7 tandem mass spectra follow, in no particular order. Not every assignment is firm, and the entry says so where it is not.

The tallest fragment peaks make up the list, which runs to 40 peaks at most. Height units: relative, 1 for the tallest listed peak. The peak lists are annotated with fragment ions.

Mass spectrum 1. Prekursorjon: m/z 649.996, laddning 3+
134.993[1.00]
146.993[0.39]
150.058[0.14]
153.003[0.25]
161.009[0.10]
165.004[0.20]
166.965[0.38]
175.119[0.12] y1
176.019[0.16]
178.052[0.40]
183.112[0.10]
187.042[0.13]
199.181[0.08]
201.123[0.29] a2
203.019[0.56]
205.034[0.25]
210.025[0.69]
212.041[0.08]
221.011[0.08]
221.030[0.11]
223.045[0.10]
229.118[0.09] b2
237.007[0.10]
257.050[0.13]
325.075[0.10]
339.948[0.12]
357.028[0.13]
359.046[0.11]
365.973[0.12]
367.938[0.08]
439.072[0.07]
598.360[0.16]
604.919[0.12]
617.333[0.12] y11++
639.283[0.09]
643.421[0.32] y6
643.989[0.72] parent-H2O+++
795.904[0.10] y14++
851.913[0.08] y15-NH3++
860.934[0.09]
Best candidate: EVELEDPVENIGAKLVR with a calcium ion in place of two protons (+37.947 Da) (unlocalised) (40%)
Neutral mass: 1946.966 Da

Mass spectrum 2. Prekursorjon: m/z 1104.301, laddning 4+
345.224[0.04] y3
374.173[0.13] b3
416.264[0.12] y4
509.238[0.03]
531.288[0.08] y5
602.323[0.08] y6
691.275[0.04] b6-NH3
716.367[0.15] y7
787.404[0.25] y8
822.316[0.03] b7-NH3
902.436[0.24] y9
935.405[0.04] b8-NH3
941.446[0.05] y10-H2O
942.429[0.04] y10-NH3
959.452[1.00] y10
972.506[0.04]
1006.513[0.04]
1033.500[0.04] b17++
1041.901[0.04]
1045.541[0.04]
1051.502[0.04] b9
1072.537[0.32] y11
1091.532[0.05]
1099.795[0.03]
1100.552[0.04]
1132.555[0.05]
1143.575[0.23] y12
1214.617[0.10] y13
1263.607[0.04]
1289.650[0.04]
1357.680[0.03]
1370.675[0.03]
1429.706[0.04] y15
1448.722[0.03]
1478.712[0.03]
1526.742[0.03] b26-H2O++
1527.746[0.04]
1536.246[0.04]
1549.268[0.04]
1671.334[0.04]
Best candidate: LMEYGNMLVMEQENVKRVQLAETYLSQAALGDANADAIGR with an M+2 precursor (80%)
Neutral mass: 4413.175 Da (M+2 peak)

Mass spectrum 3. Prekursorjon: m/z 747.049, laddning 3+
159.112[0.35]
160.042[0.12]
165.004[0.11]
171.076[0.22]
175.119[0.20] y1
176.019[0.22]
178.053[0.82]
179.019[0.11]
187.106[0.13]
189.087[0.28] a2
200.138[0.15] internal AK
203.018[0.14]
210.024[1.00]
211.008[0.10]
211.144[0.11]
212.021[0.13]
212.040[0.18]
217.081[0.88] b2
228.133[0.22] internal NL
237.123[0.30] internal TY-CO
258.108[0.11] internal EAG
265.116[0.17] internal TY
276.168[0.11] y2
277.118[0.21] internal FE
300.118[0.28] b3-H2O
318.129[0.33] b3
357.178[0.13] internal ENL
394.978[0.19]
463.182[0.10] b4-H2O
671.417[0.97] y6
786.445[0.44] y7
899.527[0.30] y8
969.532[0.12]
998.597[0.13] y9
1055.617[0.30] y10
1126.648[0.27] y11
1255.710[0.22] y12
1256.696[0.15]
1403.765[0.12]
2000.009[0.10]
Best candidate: TDTYENLFEAGVIDPAKVTR (99%)
Chemical formula: C99H155N25O34; Matched intensity: 58%; Cleavages seen: 11 of 19; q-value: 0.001; Neutral mass: 2238.125 Da; Order not fixed by the main ion series: T1-D2, Y4-F8, P15-V18

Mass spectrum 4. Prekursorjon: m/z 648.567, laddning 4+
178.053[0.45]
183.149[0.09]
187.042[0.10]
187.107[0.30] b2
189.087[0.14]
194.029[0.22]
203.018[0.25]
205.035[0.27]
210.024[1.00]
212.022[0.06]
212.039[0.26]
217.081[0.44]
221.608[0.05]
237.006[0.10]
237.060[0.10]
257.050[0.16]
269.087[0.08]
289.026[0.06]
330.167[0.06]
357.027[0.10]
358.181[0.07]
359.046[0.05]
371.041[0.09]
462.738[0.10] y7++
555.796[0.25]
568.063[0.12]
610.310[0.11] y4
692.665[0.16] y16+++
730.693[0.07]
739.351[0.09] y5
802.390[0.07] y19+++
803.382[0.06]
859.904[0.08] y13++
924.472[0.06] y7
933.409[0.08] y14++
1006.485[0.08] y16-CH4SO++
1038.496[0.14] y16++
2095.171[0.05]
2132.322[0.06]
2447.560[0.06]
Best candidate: SVSELPIM[Oxidation]HQDWLN[Deamidated]GKEFKC[Carbamidomethyl]R (85%)
Chemical formula: C113H175N31O35S2; Matched intensity: 21%; Cleavages seen: 7 of 20; Neutral mass: 2590.239 Da; Order not fixed by the main ion series: S1-V2, S3-L5, P6-I7, H9-N14, G15-K16, F18-R21

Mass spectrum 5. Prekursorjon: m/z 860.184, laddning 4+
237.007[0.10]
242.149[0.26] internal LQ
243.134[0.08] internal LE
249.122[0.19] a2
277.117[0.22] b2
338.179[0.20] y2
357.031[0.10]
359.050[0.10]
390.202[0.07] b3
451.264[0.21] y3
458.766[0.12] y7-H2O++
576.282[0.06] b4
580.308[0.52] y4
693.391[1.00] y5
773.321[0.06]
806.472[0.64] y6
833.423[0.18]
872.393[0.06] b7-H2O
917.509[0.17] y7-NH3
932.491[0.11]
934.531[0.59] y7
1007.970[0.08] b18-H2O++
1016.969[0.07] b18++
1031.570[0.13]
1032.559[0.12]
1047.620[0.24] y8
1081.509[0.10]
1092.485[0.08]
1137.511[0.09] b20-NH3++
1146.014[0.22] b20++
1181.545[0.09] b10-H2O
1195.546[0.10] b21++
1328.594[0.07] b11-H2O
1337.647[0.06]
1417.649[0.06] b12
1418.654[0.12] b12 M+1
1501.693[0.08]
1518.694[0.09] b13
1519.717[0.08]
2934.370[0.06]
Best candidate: EFLWQEGHTAFATKAEADEEVLQILELYR with an M+1 precursor (99%)
Chemical formula: C157H234N38O49; Matched intensity: 81%; Cleavages seen: 14 of 28; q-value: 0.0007; Neutral mass: 3436.707 Da (M+1 peak); Order not fixed by the main ion series: E1-F2, Q5-A12, K14-D18, Y28-R29

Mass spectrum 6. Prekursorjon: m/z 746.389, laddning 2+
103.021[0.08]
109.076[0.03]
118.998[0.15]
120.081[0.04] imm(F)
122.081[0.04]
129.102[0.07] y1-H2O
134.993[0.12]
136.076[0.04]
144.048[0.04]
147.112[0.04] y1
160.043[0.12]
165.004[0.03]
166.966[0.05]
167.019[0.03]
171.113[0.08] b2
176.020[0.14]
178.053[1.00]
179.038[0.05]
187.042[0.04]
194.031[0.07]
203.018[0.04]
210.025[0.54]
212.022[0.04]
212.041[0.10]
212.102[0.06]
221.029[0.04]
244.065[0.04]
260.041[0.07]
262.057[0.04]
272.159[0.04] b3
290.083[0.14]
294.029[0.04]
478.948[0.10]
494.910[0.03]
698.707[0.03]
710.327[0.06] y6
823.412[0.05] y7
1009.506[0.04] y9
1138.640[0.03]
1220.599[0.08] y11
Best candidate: VATPNSVLSEEAFK (90%)
Chemical formula: C66H106N16O23; Matched intensity: 13%; Cleavages seen: 6 of 13; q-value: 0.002; Neutral mass: 1490.763 Da; Order not fixed by the main ion series: V1-A2, P4-N5, S6-V7, S9-F13

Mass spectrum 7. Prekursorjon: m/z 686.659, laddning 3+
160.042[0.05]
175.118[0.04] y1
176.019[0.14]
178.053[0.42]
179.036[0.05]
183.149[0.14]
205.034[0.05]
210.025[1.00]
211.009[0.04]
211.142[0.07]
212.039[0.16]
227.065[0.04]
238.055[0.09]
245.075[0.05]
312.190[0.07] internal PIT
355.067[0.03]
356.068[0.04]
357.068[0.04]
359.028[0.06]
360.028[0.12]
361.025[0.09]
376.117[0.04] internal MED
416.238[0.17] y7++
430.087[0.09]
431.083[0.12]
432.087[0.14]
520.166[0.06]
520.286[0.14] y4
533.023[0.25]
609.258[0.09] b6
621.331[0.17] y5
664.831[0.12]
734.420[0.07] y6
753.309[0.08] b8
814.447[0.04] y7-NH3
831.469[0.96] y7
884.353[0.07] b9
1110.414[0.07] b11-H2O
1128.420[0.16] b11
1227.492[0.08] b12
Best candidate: EHN[Deamidated]GAVSGMEDVPITPFTR (90%)
Chemical formula: C88H136N24O31S; Matched intensity: 39%; Cleavages seen: 9 of 18; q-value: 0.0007; Neutral mass: 2056.955 Da; Order not fixed by the main ion series: E1-V6, S7-G8, E10-D11, P16-T18

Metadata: Sample origin: Arabidopsis thaliana. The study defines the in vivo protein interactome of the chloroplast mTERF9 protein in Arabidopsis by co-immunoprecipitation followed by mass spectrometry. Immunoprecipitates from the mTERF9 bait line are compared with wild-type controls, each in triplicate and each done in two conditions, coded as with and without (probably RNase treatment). The digestion used trypsin. Instrument: Q Exactive.